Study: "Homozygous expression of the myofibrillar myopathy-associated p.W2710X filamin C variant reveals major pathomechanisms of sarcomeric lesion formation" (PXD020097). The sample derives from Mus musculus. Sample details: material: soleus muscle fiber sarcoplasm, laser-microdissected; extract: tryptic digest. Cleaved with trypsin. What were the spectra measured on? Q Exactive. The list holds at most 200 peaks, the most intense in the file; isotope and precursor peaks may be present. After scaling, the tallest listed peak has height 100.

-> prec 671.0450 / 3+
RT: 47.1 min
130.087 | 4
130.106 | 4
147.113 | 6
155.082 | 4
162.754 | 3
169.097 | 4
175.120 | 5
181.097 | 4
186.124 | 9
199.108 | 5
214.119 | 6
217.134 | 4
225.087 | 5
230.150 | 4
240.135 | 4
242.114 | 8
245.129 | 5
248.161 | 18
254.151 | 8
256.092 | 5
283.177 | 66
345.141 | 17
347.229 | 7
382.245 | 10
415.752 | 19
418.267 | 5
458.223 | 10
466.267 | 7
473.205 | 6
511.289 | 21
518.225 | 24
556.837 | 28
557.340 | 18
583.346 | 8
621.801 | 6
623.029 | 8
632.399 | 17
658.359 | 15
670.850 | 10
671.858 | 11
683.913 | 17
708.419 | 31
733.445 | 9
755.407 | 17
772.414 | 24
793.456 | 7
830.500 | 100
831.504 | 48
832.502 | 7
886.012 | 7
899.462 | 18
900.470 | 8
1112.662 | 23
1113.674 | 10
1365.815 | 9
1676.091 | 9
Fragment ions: y1+ +K at 147.113, y2+ +T at 248.161, y3+ +V at 347.229, y4+ +A at 418.267, y6+ +IT at 632.399, y7+ +T at 733.445, y8+ +P at 830.500, y8++ at 415.752, y11+ +PGK at 1112.662, y11++ at 556.837, y14+ +PGV at 1365.815, y18+++ at 623.029, b2+ +[Carbamidomethyl]-SP at 242.114, b4+ +FE at 518.225, b8+ at 899.462, y1-NH3+ at 130.087, y2-H2O+ at 230.150, a2+ at 214.119, int(PG) at 155.082, int(PT-H2O) at 181.097, int(GK) at 186.124, int(PT) at 199.108, int(PF-CO) at 217.134, int(PF) at 245.129, int(PGV) at 254.151, int(KPG) at 283.177, int(KPGV) at 382.245, int(PTITAV) at 583.346, y11++ M+1 at 557.340, y8+ M+1 at 831.504, y8+ M+2 at 832.502, b8+ M+1 at 900.470, y11+ M+1 at 1113.674
Peptide matches:
#1 [Carbamidomethyl]-SPFEKPGVPGKPTITAVTK (0.70)
Measured neutral mass: 2010.113 Da